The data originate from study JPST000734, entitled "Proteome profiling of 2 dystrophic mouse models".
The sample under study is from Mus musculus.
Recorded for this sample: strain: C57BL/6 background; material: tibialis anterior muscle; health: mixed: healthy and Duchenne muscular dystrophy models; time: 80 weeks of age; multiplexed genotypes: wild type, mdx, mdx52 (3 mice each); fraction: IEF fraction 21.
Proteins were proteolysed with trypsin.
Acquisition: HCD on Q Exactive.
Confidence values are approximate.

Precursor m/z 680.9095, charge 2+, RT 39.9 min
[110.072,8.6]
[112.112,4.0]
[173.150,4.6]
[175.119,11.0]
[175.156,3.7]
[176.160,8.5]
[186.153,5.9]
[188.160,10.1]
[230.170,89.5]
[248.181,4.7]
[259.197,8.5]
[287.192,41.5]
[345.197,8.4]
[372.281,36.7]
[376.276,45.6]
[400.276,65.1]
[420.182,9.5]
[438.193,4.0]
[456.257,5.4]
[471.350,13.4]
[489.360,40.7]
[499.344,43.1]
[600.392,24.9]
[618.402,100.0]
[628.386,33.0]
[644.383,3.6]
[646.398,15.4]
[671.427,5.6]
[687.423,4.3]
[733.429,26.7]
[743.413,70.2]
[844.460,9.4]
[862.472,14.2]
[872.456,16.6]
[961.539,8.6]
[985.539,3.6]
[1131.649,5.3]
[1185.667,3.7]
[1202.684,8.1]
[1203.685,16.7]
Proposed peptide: (+229.16)-GLVEN(+0.98)ELK(+229.16), 0.99
Modified residues: a TMT 6/10/11-plex tag on the N-terminus, deamidation on N5 and a TMT 6/10/11-plex tag on K8 | Monoisotopic mass: 1359.8015 Da | Explained intensity: 82% | Backbone bonds with an ion: 7 of 7 | Organism: Mus musculus
Peak assignments: 230.170: whole tag, 259.197: a1, 287.192: b1, 372.281: a2, 376.276: y1, 400.276: b2, 471.350: a3, 489.360: y2, 499.344: b3, 600.392: y3-H2O, 618.402: y3, 628.386: b4, 733.429: y4, 743.413: b5, 844.460: y5-H2O, 862.472: y5, 872.456: b6, 961.539: y6, 985.539: b7